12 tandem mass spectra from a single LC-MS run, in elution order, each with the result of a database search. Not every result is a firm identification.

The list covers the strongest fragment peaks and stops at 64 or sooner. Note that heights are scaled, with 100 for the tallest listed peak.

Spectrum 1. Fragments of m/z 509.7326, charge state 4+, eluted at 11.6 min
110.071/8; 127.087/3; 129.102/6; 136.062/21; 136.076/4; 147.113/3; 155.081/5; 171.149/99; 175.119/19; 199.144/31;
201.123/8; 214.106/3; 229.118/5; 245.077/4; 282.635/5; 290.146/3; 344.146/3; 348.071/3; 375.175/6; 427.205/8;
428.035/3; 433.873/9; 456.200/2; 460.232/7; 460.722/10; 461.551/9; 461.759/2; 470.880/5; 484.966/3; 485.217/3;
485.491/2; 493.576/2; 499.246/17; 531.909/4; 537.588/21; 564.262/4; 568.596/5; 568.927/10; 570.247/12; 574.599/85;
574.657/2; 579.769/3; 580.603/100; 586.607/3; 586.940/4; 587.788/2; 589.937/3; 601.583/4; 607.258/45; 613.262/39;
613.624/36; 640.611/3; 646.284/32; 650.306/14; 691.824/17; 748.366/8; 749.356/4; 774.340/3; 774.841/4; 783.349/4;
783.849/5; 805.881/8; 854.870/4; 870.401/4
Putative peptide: VVEDLT(ph)HRQEGQHHDR
Estimated confidence: very strong
Modified residues: phosphorylation on T6
Calculated monoisotopic mass: 2034.9021 Da
Protein: Magnesium transporter MgtE (mgtE, Q9I544)
Organism: Pseudomonas aeruginosa
Order taken from the database: L5-T6, H7-Q9, G11-Q12
Annotated peaks:
171.149: a2
613.262: y14^3
646.284: y15^3
199.144: b2
175.119: y1
691.824: y11-H3PO4^2
650.306: y10^2
570.247: y13^3
433.873: y10^3
805.881: y13-H3PO4^2
110.071: immonium H
748.366: y12-H3PO4^2
427.205: y3
201.123: internal-VE-CO
375.175: y6^2
229.118: internal-VE
282.635: y4^2
870.401: y14-H3PO4^2
564.262: y4
245.077: internal-ED
854.870: y13^2
531.909: y12^3
214.106: y3^2
485.217: y15^4 M+1
344.146: internal-VED
290.146: y2
484.966: y15^4
579.769: b9^2

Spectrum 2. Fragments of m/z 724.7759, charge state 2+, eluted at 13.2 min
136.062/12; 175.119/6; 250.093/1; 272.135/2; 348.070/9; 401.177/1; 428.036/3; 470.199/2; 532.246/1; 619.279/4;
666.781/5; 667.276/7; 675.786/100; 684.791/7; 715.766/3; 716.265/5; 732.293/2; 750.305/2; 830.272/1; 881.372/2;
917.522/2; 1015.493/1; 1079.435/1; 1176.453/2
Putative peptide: RDES(ph)FDSNQDR
Estimated confidence: very strong
Modified residues: phosphorylation on S4
Calculated monoisotopic mass: 1447.5365 Da
Protein: LPS-assembly protein LptD (lptD, Q9I5U2)
Organism: Pseudomonas aeruginosa
Order taken from the database: R1-D2, F5-D6, N8-D10
Annotated peaks:
675.786: precursor-H3PO4^2
175.119: y1
716.265: precursor-NH3^2
619.279: y5
715.766: precursor-H2O^2
272.135: b2
1176.453: b10-H3PO4
732.293: b6-H3PO4
470.199: b4-H3PO4
881.372: y7
401.177: b3
830.272: b6
532.246: y4
1079.435: y9-H3PO4

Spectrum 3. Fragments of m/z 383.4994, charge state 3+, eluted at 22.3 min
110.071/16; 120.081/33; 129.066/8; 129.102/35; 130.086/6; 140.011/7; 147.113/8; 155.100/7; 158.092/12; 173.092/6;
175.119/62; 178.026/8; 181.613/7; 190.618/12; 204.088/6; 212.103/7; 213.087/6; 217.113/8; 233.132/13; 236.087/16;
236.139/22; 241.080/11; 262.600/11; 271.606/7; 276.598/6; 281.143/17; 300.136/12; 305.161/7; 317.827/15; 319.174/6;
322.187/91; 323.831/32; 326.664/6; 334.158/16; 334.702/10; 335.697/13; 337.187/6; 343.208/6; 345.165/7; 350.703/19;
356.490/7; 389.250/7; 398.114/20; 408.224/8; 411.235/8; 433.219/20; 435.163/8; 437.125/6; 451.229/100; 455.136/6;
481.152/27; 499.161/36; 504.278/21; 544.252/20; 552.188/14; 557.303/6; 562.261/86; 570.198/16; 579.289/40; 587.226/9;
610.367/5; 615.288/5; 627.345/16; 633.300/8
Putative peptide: (ac)-M(ox)KT(ph)AQEFR
Estimated confidence: very strong
Modified residues: acetylation on the N-terminus, oxidation on M1 and phosphorylation on T3
Calculated monoisotopic mass: 1147.4733 Da
Protein: Elongation factor P (efp, Q9HZZ2)
Organism: Pseudomonas aeruginosa
Order taken from the database: M1-T3
Annotated peaks:
451.229: y3
322.187: y2
562.261: y4-NH3
175.119: y1
579.289: y4
499.161: b3
120.081: immonium F
481.152: b3-H2O
433.219: y3-H2O
281.143: y4-H2O^2
570.198: b4
552.188: b4-H2O
300.136: b2-H2O
158.092: y1-NH3
241.080: b3-H2O^2
435.163: b3-CH4SO
217.113: y3-H2O^2
633.300: y5-NH3
305.161: y2-NH3
276.598: b4-H2O^2

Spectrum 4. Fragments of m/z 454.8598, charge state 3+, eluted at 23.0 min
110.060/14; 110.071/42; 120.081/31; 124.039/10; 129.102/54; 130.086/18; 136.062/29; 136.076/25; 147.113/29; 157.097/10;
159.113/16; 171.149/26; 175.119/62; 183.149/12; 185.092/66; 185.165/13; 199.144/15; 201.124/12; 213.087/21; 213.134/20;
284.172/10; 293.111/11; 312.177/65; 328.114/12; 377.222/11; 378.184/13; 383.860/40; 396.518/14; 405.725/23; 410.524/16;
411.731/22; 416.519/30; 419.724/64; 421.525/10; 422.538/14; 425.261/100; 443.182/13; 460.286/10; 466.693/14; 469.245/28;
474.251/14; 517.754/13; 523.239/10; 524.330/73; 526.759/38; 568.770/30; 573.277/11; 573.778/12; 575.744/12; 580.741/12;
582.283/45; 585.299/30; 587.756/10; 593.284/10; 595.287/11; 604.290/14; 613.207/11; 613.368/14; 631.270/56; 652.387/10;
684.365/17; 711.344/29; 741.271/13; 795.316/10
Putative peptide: DPDDS(ph)TQVIHR
Estimated confidence: strong
Modified residues: phosphorylation on S5
Calculated monoisotopic mass: 1361.5613 Da
Protein: Acetyltransferase PA5475 (PA5475, Q9HT95)
Organism: Pseudomonas aeruginosa
Order taken from the database: D4-S5
Annotated peaks:
425.261: y3
524.330: y4
185.092: a2
312.177: y2
175.119: y1
110.071: immonium H
526.759: y9-H3PO4^2
416.519: y10^3
469.245: y8-H3PO4^2
411.731: y7-H3PO4^2
213.087: b2
213.134: y3^2
741.271: b7-H3PO4
328.114: b3
575.744: y9^2
377.222: y6^2
613.207: b6-H3PO4
652.387: y5

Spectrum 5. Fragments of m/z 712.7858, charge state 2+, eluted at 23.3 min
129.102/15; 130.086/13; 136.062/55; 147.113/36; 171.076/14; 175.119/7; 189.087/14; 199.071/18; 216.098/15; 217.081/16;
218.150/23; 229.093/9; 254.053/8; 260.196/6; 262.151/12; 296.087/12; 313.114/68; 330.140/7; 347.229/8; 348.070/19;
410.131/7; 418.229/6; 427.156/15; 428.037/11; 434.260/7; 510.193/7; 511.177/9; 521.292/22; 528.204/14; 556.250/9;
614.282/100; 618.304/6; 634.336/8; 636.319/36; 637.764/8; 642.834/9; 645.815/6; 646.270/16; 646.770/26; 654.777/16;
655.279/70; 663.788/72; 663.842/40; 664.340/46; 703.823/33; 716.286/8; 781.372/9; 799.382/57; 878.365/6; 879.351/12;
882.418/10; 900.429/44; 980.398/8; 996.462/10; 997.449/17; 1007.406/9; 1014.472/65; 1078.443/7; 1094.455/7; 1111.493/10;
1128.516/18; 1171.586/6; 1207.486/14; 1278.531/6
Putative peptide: S(ph)ENNTYDSSSIK
Estimated confidence: very strong
Modified residues: phosphorylation on S1
Calculated monoisotopic mass: 1423.5504 Da
Protein: DNA gyrase subunit B (gyrB, Q9I7C2)
Organism: Pseudomonas aeruginosa
Order taken from the database: S1-E2
Annotated peaks:
663.788: precursor-H3PO4^2
313.114: b3-H3PO4
1014.472: y9
799.382: y7
900.429: y8
147.113: y1
636.319: y6
521.292: y5
1128.516: y10
199.071: b2-H3PO4
997.449: y9-NH3
129.102: y1-H2O
216.098: internal-NT
427.156: b4-H3PO4
528.204: b5-H3PO4
130.086: y1-NH3
1111.493: y10-NH3
882.418: y8-H2O
996.462: y9-H2O
556.250: y10-NH3^2
229.093: internal-NN
781.372: y7-H2O
347.229: y3
330.140: internal-NNT
434.260: y4
618.304: y6-H2O
260.196: y2

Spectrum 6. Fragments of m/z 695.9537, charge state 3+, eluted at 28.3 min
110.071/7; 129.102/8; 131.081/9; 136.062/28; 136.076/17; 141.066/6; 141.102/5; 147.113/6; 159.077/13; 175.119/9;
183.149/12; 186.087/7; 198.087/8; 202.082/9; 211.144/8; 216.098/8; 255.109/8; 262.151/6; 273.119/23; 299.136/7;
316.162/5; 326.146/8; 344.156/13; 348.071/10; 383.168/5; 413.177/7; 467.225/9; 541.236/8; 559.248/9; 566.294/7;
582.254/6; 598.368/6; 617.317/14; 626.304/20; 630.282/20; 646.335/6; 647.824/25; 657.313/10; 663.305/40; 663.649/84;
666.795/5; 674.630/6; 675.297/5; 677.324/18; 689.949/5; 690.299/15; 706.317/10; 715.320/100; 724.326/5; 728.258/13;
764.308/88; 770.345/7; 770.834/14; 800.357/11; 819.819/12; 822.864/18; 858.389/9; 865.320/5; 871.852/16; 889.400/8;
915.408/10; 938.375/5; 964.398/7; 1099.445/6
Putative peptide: ASGGASQPEFTSTHPS(ph)DSSR
Estimated confidence: weak
Next best: ASGGASQPEFTSTHPSDS(ph)SR (weak); ASGGASQPEFTSTHPSDSS(ph)R (very weak)
Localization is not certain.
Protein: Peptidase M48 domain-containing protein (PA4632, Q9HVF9)
Organism: Pseudomonas aeruginosa
Annotated peaks for the leading candidate:
715.320: y13-H3PO4^2
764.308: y13^2
273.119: b4
630.282: y6-H3PO4
822.864: y15-H3PO4^2
871.852: y15^2
344.156: b5
159.077: b2
728.258: y6
819.819: y14-NH3^2
915.408: y18-H3PO4^2
559.248: b7
202.082: internal-SGG
131.081: a2
175.119: y1
858.389: y16-H3PO4^2
541.236: b7-H2O
216.098: b3
255.109: b4-H2O
326.146: b5-H2O
198.087: b3-H2O
110.071: immonium H
413.177: b6-H2O
964.398: y18^2
186.087: internal-GGA
141.066: b2-H2O
262.151: y2
666.795: y12-H3PO4^2
316.162: a5
865.320: y7
689.949: precursor-H2O^3

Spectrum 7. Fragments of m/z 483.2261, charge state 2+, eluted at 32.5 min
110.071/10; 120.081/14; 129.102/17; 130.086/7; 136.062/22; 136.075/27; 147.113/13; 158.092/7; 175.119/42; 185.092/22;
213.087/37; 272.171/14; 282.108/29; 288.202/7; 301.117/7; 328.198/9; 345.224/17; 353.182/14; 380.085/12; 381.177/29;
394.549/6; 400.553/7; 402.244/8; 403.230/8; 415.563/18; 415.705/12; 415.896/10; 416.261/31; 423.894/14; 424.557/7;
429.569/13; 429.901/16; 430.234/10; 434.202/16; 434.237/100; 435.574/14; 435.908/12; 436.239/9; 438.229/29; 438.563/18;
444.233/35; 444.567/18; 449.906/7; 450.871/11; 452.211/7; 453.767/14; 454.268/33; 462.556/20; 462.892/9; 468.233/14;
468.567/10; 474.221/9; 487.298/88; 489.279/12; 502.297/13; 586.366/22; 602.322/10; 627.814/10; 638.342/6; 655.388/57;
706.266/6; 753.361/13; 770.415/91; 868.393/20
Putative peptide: PDS(ph)VAAGLR
Estimated confidence: very strong
Modified residues: phosphorylation on S3
Calculated monoisotopic mass: 964.4379 Da
Protein: endopeptidase La (PA4576, Q9HVK8)
Organism: Pseudomonas aeruginosa
Order taken from the database: none
Annotated peaks:
434.237: precursor-H3PO4^2
770.415: y8-H3PO4
487.298: y5
655.388: y7-H3PO4
175.119: y1
213.087: b2
416.261: y4
381.177: b4-H3PO4
282.108: b3-H3PO4
185.092: a2
586.366: y6
868.393: y8
345.224: y3
753.361: y7
380.085: b3
328.198: y3-NH3
474.221: precursor-H2O^2
288.202: y2
158.092: y1-NH3
452.211: b5-H3PO4

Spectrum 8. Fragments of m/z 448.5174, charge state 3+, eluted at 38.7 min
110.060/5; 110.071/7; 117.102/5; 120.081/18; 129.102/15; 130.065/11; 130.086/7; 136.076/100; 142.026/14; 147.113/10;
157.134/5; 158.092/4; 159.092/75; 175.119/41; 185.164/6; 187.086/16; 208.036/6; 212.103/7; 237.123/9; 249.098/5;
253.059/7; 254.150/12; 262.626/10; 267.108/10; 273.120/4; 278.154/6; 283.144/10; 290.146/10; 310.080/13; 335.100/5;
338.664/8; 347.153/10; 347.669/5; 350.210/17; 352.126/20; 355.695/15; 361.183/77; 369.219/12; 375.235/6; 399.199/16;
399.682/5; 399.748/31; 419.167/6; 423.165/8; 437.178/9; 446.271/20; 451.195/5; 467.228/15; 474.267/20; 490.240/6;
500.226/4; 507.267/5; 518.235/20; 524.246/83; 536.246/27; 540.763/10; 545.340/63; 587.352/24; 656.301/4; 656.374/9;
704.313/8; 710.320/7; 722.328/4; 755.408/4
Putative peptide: EHTS(ph)VWYADR
Estimated confidence: moderate
Next best: EHT(ph)SVWYADR (very weak)
Localization is not certain.
Protein: Small ribosomal subunit protein uS3 (rpsC, Q9HWE1)
Organism: Pseudomonas aeruginosa
Annotated peaks for the leading candidate:
136.076: immonium Y
524.246: y4
361.183: y3
159.092: immonium W
175.119: y1
536.246: b5-H3PO4
262.626: y4^2
290.146: y2
267.108: b2
347.153: y5-NH3^2
437.178: b4-H3PO4
110.071: immonium H
710.320: y5
249.098: b2-H2O
158.092: y1-NH3
273.120: y2-NH3
722.328: b6-H3PO4

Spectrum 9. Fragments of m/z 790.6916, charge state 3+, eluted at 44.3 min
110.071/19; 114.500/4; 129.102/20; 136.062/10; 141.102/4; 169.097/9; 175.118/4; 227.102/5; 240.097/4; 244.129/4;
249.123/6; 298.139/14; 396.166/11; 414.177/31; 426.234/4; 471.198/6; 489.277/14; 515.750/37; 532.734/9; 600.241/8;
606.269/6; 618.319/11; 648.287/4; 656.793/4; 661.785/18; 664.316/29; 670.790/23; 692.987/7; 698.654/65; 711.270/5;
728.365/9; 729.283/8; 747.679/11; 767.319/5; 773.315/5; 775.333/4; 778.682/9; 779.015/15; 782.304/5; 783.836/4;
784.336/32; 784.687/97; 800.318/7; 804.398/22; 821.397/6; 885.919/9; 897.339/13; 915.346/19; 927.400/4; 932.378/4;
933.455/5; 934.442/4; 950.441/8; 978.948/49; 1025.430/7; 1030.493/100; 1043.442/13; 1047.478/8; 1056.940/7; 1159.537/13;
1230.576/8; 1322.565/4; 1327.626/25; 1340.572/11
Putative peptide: EFHGEEADKPAEPEWETVNR
Estimated confidence: very strong
Modified residues: none
Calculated monoisotopic mass: 2369.0560 Da
Protein: Chaperone protein HtpG (htpG, Q9I3C5)
Organism: Pseudomonas aeruginosa
Order taken from the database: P13-E14, T17-N19
Annotated peaks:
1030.493: y8
784.687: precursor-H2O^3
698.654: y18^3
978.948: y17^2
515.750: y8^2
414.177: b3
664.316: y11^2
1327.626: y11
670.790: b12^2
804.398: y6
110.071: immonium H
915.346: b8
661.785: b12-H2O^2
298.139: internal-PAE
489.277: y4
897.339: b8-H2O
1159.537: y9
1043.442: b9
618.319: y5
1340.572: b12
396.166: b3-H2O
747.679: y19^3
728.365: y12^2
169.097: internal-PA
885.919: y15^2
1047.478: y18^2
950.441: y16^2
729.283: b6
1230.576: y10
600.241: b5
800.318: b7
1025.430: b9-H2O
249.123: a2
606.269: b11^2
471.198: b4
821.397: y14^2
227.102: internal-EP
711.270: b6-H2O
782.304: b7-H2O
1322.565: b12-H2O
175.118: y1
141.102: internal-PA-CO
426.234: internal-KPAE
244.129: internal-DK
783.836: b14^2

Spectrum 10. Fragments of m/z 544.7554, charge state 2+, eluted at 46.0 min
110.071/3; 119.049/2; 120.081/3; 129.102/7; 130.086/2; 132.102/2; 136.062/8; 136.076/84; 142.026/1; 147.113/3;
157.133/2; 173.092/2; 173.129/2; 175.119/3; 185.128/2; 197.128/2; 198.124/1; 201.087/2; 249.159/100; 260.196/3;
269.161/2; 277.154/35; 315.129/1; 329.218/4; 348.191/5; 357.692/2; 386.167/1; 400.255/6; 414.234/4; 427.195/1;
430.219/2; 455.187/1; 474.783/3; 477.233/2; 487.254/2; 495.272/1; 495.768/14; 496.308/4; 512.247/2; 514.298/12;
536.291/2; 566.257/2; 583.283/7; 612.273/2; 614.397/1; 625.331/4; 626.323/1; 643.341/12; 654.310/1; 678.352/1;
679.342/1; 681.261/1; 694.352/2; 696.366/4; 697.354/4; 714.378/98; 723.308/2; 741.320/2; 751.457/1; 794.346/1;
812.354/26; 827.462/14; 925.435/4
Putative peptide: YLAENAS(ph)KL
Estimated confidence: very strong
Modified residues: phosphorylation on S7
Calculated monoisotopic mass: 1087.4951 Da
Protein: Thioredoxin peroxidase (PA3529, Q9HY81)
Organism: Pseudomonas aeruginosa
Order taken from the database: N5-A6
Annotated peaks:
249.159: a2
714.378: y7-H3PO4
136.076: immonium Y
277.154: b2
812.354: y7
827.462: y8-H3PO4
495.768: precursor-H3PO4^2
514.298: y5-H3PO4
643.341: y6-H3PO4
400.255: y4-H3PO4
348.191: b3
329.218: y3-H3PO4
414.234: y8-H3PO4^2
925.435: y8
260.196: y2
185.128: internal-LA
612.273: y5
132.102: y1
201.087: internal-AE
357.692: y7-H3PO4^2
477.233: b4
430.219: b8-H3PO4^2
741.320: y6
157.133: internal-LA-CO
173.092: internal-AE-CO
723.308: y6-H2O
315.129: internal-AEN
794.346: y7-H2O
427.195: y3
386.167: internal-AENA

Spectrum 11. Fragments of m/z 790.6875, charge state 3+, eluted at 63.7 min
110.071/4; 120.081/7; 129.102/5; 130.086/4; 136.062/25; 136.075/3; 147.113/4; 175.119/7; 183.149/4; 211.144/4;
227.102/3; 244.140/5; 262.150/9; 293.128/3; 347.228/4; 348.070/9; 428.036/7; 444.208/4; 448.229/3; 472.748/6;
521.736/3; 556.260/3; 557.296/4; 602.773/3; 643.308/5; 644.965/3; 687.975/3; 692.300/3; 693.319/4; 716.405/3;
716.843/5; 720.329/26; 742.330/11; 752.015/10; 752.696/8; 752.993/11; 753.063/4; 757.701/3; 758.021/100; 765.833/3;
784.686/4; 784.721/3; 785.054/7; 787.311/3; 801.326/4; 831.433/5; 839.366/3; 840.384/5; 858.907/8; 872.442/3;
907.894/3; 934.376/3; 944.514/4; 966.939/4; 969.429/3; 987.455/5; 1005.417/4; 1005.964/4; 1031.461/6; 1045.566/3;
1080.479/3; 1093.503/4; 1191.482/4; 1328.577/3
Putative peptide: LPESEHFFPEDQITDRS(ph)SR
Estimated confidence: strong
Next best: LPESEHFFPEDQITDRSS(ph)R (very weak)
Localization is not certain.
Modified residues: phosphorylation on S17
Calculated monoisotopic mass: 2369.0325 Da
Protein: GTPase Era (era, Q9XCX8)
Organism: Pseudomonas aeruginosa
Order taken from the database: E3-E5, P9-D11, Q12-I13, T14-D15, R16-S17
Annotated peaks for the leading candidate:
758.021: precursor-H3PO4^3
752.993: y18^3
262.150: y2
858.907: y14-H3PO4^2
120.081: immonium F
175.119: y1
472.748: y8-H3PO4^2
1031.461: y17-H3PO4^2
643.308: y11-H3PO4^2
716.843: y12-H3PO4^2
244.140: y2-H2O
987.455: b8
840.384: b7
966.939: y16-H3PO4^2
110.071: immonium H
183.149: a2
693.319: b6
1005.964: b17-H3PO4^2
801.326: y6
784.686: precursor-H2O^3
211.144: b2
907.894: y14^2
293.128: y4^2
556.260: b5
1328.577: b11
227.102: internal-PE
692.300: y11^2
839.366: y13^2
521.736: y8^2
765.833: y12^2

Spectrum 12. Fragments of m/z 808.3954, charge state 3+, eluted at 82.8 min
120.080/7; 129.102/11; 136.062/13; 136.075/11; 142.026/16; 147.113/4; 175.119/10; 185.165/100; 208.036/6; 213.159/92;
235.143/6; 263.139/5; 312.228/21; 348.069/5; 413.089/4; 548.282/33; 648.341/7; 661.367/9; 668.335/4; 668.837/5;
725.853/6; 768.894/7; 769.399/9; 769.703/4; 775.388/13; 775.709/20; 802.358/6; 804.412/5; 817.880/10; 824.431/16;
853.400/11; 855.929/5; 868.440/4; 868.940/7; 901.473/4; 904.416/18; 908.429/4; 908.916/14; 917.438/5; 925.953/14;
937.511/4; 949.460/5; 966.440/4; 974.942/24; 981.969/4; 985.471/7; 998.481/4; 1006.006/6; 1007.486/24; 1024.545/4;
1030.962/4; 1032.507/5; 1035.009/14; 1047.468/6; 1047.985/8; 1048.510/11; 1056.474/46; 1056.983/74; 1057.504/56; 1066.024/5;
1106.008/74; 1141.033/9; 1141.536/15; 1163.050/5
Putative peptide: VIVYDQAGTT(ph)RDSIYIPFER
Estimated confidence: weak
Next best: VIVYDQAGT(ph)TRDSIYIPFER (weak)
Localization is not certain.
Protein: GTPase Der (der, Q9HXJ8)
Organism: Pseudomonas aeruginosa
Annotated peaks for the leading candidate:
185.165: a2
213.159: b2
1056.983: y17^2 M+1
1106.008: y18^2
1056.474: y17^2
548.282: y4
1007.486: y17-H3PO4^2
974.942: y16^2
312.228: b3
824.431: y6
925.953: y16-H3PO4^2
908.916: y15-NH3^2
853.400: y14^2
136.075: immonium Y
817.880: y13^2
175.119: y1
769.399: y13-H3PO4^2 M+1
661.367: y5
768.894: y13-H3PO4^2
120.080: immonium F
868.940: y15-H3PO4^2 M+1
648.341: y10^2
235.143: internal-VY-CO
1047.468: y17-H2O^2
263.139: internal-VY
804.412: y14-H3PO4^2
1024.545: y8
937.511: y7
868.440: y15-H3PO4^2
908.429: y15-H2O^2

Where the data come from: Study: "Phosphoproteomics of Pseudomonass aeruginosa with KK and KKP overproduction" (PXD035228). The origin of the sample is Pseudomonas aeruginosa PAO1. Conditions of this sample: strain: PAO1; genotype: overexpression of pfkA-pfkB-pfpC (KKP) from pHERD20T; treatment: L-arabinose induction; medium: LB with ampicillin. Enzyme used for proteolysis: trypsin. Note that the data were acquired on Q Exactive HF with HCD fragmentation.